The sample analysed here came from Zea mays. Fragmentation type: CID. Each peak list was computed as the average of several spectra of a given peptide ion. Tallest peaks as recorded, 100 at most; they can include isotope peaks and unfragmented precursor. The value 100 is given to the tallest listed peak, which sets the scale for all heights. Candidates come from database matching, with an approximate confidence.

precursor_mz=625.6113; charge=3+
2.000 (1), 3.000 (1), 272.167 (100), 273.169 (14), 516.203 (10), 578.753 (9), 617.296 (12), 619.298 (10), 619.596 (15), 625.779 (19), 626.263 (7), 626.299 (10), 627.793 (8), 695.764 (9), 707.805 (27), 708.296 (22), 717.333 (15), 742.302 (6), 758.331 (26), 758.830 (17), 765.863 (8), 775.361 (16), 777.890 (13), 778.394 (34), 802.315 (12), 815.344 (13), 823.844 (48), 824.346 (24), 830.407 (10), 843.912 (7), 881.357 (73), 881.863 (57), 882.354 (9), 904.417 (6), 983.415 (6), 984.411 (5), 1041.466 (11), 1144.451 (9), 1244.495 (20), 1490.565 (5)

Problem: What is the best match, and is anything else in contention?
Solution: IN[+0.9840]MTC[+57.0215]VNHETGMVDPR
Estimated probability: 99%

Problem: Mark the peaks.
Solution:
272.167 y2
273.169 y2 isotope
617.296 y5
619.596 parent-18^3
627.793 y11^2
707.805 y12^2
708.296 y12^2 isotope
758.331 y13^2
758.830 y13^2 isotope
775.361 y7
802.315 b14^2
815.344 y14-17^2
823.844 y14^2
824.346 y14^2 isotope
881.357 y15^2
881.863 y15^2 isotope
882.354 y15^2 2nd isotope
904.417 y8
1041.466 y9